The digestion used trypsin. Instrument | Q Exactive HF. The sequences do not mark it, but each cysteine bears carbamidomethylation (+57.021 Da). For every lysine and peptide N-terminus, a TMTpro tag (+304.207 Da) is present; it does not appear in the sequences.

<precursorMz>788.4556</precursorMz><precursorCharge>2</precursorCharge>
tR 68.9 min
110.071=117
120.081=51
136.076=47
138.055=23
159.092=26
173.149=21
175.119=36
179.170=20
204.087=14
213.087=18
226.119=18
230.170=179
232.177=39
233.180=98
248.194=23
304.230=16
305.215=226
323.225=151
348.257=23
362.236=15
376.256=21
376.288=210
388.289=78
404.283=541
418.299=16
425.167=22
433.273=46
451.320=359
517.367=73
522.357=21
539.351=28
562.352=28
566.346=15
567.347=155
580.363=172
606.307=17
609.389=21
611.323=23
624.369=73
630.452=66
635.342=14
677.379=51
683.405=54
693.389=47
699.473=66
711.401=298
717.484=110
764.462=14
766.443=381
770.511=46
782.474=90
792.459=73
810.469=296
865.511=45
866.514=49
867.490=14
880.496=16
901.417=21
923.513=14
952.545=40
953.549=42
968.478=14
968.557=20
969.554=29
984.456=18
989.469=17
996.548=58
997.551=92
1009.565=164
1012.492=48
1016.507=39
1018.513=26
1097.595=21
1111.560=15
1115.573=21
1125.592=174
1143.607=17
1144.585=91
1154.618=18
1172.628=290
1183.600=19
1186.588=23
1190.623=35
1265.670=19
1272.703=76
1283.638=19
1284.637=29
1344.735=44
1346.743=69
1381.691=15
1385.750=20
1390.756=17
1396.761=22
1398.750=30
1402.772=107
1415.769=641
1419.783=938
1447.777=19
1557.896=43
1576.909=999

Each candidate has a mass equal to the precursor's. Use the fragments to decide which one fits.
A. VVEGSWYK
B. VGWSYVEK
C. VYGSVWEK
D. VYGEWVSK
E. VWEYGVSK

C
b and y ions that find a matching peak: 4 for A, 6 for B, 14 for C, 8 for D and 4 for E.

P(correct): 99%
Labelled peaks:
m/z 451.320: y1
m/z 580.363: y2
m/z 766.443: y3
m/z 865.511: y4
m/z 952.545: y5
m/z 1009.565: y6
m/z 1172.628: y7
m/z 404.283: b1
m/z 567.347: b2
m/z 624.369: b3
m/z 711.401: b4
m/z 810.469: b5
m/z 996.548: b6
m/z 1125.592: b7
m/z 562.352: y2-H2O
m/z 1154.618: y7-H2O
m/z 693.389: b4-H2O
m/z 792.459: b5-H2O
m/z 376.288: a1
m/z 539.351: a2
m/z 683.405: a4
m/z 782.474: a5
m/z 968.557: a6
m/z 1097.595: a7
m/z 136.076: imm Y
m/z 159.092: imm W
m/z 305.215: whole tag
m/z 866.514: y4 iso1
m/z 953.549: y5 iso1